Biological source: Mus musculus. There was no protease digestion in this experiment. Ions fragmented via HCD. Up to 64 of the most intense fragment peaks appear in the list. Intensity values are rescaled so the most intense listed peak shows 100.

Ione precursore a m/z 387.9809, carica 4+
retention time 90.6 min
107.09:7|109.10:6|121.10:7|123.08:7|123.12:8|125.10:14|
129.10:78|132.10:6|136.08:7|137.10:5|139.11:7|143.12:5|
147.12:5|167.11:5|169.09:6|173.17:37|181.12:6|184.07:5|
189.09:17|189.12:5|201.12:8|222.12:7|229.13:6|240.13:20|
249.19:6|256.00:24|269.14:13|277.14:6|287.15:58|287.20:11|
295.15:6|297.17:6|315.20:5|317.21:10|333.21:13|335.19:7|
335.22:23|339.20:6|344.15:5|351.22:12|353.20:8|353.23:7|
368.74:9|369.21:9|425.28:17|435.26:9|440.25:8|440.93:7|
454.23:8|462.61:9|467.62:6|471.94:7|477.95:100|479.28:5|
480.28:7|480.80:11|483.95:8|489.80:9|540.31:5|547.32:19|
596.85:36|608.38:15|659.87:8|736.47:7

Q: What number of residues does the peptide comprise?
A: Peptide length = 13 residues.

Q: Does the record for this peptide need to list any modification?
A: No modification to report.

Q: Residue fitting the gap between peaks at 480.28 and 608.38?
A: The spacing comes out at 128.10. That corresponds to lysine (K), residue mass 128.09.

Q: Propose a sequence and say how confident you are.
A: {"VEKVDELKKKYGI": "very high"}

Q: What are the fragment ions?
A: {"y10^2": 596.85, "y9^2": 547.32, "y7^2": 425.28, "y5": 608.38, "y8-H2O^2": 480.80, "y6^2": 368.74, "y8^2": 489.80, "a2": 201.12, "y12^3": 483.95, "y6": 736.47, "y11^3": 440.93, "y4": 480.28, "imm(Y)": 136.08, "b3-H2O": 339.20, "y1": 132.10, "y2": 189.12, "internal VDE": 344.15}

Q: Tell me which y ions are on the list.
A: y1, y2, y4, y5, y6, y7, y8, y9, y10, y11 and y12.

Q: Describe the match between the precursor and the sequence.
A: The m/z calculates to 387.9803, so the error is +1.4 ppm.

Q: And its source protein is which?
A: Acyl-CoA-binding protein (Dbi, P31786), residues 75 to 87.

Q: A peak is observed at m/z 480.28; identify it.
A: What appears at m/z 480.28 is y4, namely the last 4 residues (KYGI), charge 1+.